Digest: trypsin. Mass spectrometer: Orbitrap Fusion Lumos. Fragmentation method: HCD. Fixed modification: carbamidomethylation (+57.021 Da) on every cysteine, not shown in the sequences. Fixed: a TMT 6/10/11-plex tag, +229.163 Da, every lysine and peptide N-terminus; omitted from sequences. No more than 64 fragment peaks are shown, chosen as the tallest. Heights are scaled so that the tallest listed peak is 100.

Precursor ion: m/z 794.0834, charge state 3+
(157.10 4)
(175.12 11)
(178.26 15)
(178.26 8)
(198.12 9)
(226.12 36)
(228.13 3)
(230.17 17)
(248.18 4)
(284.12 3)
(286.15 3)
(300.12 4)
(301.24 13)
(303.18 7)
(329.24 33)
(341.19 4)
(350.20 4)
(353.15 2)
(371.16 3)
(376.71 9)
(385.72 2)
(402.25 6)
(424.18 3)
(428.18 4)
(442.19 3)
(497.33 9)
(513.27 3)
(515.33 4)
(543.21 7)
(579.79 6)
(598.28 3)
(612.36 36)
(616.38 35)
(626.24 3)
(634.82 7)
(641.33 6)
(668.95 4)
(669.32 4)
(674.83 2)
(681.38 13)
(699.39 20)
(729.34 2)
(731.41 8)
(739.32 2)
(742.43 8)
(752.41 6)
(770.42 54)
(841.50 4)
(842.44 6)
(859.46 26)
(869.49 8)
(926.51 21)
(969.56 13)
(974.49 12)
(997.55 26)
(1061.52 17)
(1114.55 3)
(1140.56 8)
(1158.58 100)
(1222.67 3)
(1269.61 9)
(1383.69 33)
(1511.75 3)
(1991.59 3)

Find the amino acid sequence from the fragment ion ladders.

Taking the precursor at m/z 794.0834 with its charge of 3+, we get a neutral mass of 2379.228 Da.

Take water plus a proton (19.018) as the start and read the y series from the C-terminus:
y1 175.12: +156.10 = R
y2 303.18: +128.06 = Q
y3 402.25: +99.07 = V
y4 515.33: +113.08 = L/I
y5 616.38: +101.05 = T
y6 731.41: +115.03 = D
y7 859.46: +128.05 = Q
y8 974.49: +115.03 = D
y9 1061.52: +87.03 = S
y10 1158.58: +97.06 = P
y12 1383.69: +225.11 = a gap that fits P + Q (order open)
y ion 1511.75: +128.06 = a gap that fits Q, or A + G (order open)
Intact peptide (MH+) less the final y ion: 868.49 = unidentified residues

The b ions, taken from the N-terminus, build up from a proton (1.007):
b1 329.24: +328.23 = V with the terminal +229.16
b3 497.33: +168.09 = a gap that fits A + P (order open)
b4 612.36: +115.03 = maybe D
b5 699.39: +87.03 = S
b6 770.42: +71.03 = A
b7 869.49: +99.07 = V
b8 926.51: +57.02 = G
b9 997.55: +71.04 = A
b11 1222.67: +225.12 = a gap that fits P + Q (order open)

Together the steps give V{168.09}{115.03}SAVGA{225.12}PSDQDTLVQR, with each open stretch written as its mass. L is written for L/I.

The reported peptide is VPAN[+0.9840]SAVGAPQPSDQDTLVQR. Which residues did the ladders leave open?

PA accounts for the 168.09 gap (calc. 168.090).
N[+0.9840] accounts for the 115.03 gap (calc. 115.027).
PQ accounts for the 225.12 gap (calc. 225.111).
Total: 2379.223 Da calculated, 2379.228 Da from the precursor.

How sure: high
Peak assignments: 157.10 internal VG; 175.12 y1+; 198.12 internal PQ-CO; 226.12 internal PQ; 228.13 internal VQ; 230.17 tag ion; 284.12 internal PAN[+0.9840]; 286.15 y2-NH3+; 300.12 internal PSD; 301.24 a1+; 303.18 y2+; 329.24 b1+; 371.16 internal PAN[+0.9840]S; 402.25 y3+; 428.18 internal QPSD; 442.19 internal PAN[+0.9840]SA; 497.33 b3+; 515.33 y4+; 543.21 internal PSDQD; 579.79 y10++; 612.36 b4+; 616.38 y5+; 634.82 y11-H2O++; 681.38 b5-H2O+; 699.39 b5+; 731.41 y6+; 742.43 a6+; 752.41 b6-H2O+; 770.42 b6+; 841.50 a7+; 842.44 y7-NH3+; 859.46 y7+; 869.49 b7+; 926.51 b8+; 969.56 a9+; 974.49 y8+; 997.55 b9+; 1061.52 y9+; 1140.56 y10-H2O+; 1158.58 y10+; 1222.67 b11+; 1269.61 y11-NH3+; 1383.69 y12+; 1511.75 y14+